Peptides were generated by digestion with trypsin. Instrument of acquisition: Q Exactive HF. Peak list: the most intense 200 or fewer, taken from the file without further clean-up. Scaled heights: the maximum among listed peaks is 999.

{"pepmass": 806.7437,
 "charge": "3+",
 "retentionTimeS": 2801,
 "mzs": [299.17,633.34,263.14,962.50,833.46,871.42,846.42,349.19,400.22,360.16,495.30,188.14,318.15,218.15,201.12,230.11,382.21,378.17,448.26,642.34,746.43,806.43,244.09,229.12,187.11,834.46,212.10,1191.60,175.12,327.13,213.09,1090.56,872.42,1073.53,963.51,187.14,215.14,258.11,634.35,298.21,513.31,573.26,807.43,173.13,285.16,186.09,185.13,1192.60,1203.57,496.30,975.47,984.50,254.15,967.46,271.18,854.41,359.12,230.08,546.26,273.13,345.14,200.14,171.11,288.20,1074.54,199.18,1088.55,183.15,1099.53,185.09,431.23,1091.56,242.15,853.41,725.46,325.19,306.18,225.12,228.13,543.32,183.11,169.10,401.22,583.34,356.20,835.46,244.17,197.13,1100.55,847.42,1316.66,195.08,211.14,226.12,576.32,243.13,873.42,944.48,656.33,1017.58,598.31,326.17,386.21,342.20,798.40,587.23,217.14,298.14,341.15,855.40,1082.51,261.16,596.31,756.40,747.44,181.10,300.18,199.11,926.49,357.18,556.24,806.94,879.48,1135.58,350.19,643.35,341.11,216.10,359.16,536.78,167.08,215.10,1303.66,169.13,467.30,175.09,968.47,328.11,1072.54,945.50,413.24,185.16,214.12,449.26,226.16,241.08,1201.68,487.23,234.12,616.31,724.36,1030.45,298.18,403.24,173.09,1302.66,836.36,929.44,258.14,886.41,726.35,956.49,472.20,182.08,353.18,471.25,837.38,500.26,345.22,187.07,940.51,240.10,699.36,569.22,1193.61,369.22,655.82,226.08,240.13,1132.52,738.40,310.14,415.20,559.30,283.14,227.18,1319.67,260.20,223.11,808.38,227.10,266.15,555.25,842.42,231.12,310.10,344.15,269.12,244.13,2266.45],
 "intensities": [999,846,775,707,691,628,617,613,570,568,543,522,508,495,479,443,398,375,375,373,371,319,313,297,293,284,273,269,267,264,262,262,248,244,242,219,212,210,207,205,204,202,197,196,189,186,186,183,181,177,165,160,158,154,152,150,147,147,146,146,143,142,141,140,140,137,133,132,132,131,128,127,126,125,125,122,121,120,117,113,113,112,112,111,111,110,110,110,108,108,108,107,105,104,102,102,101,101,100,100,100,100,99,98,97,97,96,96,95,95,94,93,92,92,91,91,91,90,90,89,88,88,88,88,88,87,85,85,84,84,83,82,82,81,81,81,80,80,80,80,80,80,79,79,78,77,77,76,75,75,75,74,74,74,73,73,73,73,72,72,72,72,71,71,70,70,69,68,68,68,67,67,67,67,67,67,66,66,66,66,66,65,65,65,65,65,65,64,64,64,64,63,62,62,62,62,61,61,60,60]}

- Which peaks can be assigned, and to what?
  [(299.17, "b2"), (633.34, "y6"), (962.50, "y9"), (833.46, "y8"), (871.42, "b7"), (349.19, "y3"), (400.22, "b3"), (495.30, "b4-H2O"), (218.15, "y2"), (201.12, "y2-NH3"), (230.11, "internal QT"), (382.21, "b3-H2O"), (448.26, "y4"), (642.34, "b5"), (746.43, "y7"), (244.09, "internal EN"), (229.12, "internal DL"), (834.46, "y8+i"), (212.10, "internal QT-H2O"), (1191.60, "y11"), (327.13, "internal DQT-H2O"), (1090.56, "y10"), (872.42, "b7+i"), (1073.53, "y10-NH3"), (963.51, "y9+i"), (187.14, "internal TI-CO"), (215.14, "internal TI"), (258.11, "internal QE"), (634.35, "y6+i"), (513.31, "b4"), (285.16, "internal GQV"), (186.09, "internal GQ"), (1192.60, "y11+i"), (496.30, "b4-H2O+i"), (984.50, "b8"), (271.18, "a2"), (359.12, "internal END"), (230.08, "internal ND"), (345.14, "internal DQT"), (200.14, "y2-H2O"), (171.11, "b1"), (1074.54, "y10-NH3+i"), (1099.53, "b9"), (431.23, "y4-NH3"), (1091.56, "y10+i"), (853.41, "b7-H2O"), (225.12, "internal IE-H2O"), (228.13, "internal QV"), (401.22, "b3+i"), (835.46, "y8+2i"), (197.13, "internal TI-H2O"), (576.32, "y5"), (243.13, "internal IE"), (873.42, "b7+2i"), (944.48, "y9-H2O"), (386.21, "internal SLGQ"), (341.15, "internal TQE-H2O"), (1082.51, "b9-NH3"), (596.31, "y11(2+)"), (756.40, "b6"), (300.18, "b2+i"), (357.18, "internal IEN"), (350.19, "y3+i"), (643.35, "b5+i"), (341.11, "internal END-H2O"), (216.10, "internal EN-CO"), (359.16, "internal TQE"), (536.78, "y10-H2O(2+)"), (1072.54, "y10-H2O"), (449.26, "y4+i"), (616.31, "y6-NH3"), (258.14, "internal SLG"), (472.20, "internal IEND"), (240.10, "internal QE-H2O"), (1193.61, "y11+2i"), (226.08, "internal EN-H2O"), (240.13, "internal SLG-H2O"), (559.30, "y5-NH3"), (1319.67, "y12"), (231.12, "internal VM"), (344.15, "internal DLD")]

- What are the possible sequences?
  [+57.0215]-IQTIENDLDQTQESLGQVMAK (0.90)

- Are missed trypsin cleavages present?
  None were missed.